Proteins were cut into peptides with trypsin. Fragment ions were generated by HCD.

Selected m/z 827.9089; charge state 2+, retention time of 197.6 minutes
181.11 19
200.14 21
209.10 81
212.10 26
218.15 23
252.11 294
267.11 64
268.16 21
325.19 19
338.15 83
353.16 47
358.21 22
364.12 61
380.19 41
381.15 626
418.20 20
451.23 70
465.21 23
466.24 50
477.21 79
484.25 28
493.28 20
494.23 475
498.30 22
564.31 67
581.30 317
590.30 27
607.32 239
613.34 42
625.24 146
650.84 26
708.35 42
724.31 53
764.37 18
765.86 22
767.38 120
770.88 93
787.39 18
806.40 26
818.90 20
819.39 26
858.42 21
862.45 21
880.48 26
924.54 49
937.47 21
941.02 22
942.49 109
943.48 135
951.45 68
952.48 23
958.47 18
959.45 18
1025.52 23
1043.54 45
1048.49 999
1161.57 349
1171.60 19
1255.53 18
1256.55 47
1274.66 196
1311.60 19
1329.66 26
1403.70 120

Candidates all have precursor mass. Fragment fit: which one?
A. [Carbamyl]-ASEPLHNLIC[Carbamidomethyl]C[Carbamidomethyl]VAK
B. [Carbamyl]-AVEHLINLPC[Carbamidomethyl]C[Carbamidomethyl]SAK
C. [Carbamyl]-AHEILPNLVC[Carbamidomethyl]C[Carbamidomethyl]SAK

[Carbamyl]-AHEILPNLVC[Carbamidomethyl]C[Carbamidomethyl]SAK, labeled C.

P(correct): 99%
Identified fragments:
  200.14 y2-H2O+
  212.10 PN internal
  218.15 y2+
  252.11 b2+
  267.11 HE internal
  325.19 LPN internal
  353.16 a3+
  380.19 HEI internal
  381.15 b3+
  465.21 y4+
  466.24 a4+
  493.28 HEIL internal
  494.23 b4+
  607.32 b5+
  625.24 y5+
  724.31 y6+
  770.88 y13++
  818.90 precursor-H2O++
  819.39 precursor-NH3++
  1048.49 y9+
  1161.57 y10+
  1274.66 y11+
  1403.70 y12+